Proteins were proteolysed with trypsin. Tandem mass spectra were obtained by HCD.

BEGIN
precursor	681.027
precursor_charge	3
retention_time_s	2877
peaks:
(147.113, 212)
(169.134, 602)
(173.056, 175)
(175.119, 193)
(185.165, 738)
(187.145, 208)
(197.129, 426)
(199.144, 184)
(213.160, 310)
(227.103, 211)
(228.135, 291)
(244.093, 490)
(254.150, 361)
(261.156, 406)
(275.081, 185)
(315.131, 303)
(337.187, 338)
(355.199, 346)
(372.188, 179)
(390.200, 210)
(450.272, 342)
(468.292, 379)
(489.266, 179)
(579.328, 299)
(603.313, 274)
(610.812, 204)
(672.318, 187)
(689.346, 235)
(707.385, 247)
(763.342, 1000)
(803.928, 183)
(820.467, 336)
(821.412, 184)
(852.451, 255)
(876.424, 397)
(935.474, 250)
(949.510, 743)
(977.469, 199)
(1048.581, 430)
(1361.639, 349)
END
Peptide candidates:
  IVPVGTLPEGTTIC[+57.0215]NVENK | 0.99
Calculated mass: 2040.0561 Da
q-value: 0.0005
Precursor neutral mass: 2040.059 Da
Order not fixed by the main ion series: I1-V2, P3-L7, P8-T11
Peak annotations: {"y6": 763.342, "a2": 185.165, "y2": 261.156, "y7": 876.424, "int PVG": 254.150, "y12": 1361.639, "int PVGT": 355.199, "b2": 213.160, "y5": 603.313, "y1": 147.113, "y3": 390.200, "y8": 977.469, "y12-18(2+)": 672.318, "y3-18": 372.188, "y4": 489.266}